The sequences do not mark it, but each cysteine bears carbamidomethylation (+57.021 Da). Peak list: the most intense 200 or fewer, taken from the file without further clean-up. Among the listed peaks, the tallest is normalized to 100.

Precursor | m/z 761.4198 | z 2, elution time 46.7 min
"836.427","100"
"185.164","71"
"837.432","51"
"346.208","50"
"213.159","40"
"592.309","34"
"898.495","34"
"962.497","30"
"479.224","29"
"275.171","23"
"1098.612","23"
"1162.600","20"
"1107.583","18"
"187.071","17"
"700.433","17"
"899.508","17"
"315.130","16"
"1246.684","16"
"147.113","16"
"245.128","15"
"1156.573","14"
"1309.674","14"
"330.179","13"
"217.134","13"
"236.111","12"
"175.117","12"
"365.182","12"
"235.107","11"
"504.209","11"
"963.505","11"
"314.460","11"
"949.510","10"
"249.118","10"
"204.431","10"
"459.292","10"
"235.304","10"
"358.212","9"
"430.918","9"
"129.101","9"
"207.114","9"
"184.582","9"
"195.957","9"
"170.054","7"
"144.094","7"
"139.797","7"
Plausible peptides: {"IVFSLDM[Oxidation]GALIAGAK": 0.99}
Modifications: oxidation on M7
Cleavages seen: 8 of 14
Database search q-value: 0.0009
Organism: Flavobacterium johnsoniae
Matched peaks: 185.164 -> a2, 346.208 -> y4, 213.159 -> b2, 898.495 -> y10-CH4SO, 962.497 -> y10, 275.171 -> y3, 1098.612 -> y12-CH4SO, 1162.600 -> y12, 700.433 -> y8, 147.113 -> y1, 1309.674 -> y13, 963.505 -> y10 iso1, 459.292 -> y5, 129.101 -> y1-H2O

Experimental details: Material from Flavobacterium johnsoniae UW101 was analysed. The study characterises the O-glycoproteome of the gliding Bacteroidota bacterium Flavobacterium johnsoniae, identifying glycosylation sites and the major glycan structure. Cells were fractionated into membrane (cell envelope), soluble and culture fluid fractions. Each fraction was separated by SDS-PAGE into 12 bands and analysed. The sample: strain: UW101; extract: SDS-PAGE gel bands, trypsin digest. Proteolytic enzyme: trypsin. Acquisition instrument: Orbitrap Fusion Lumos.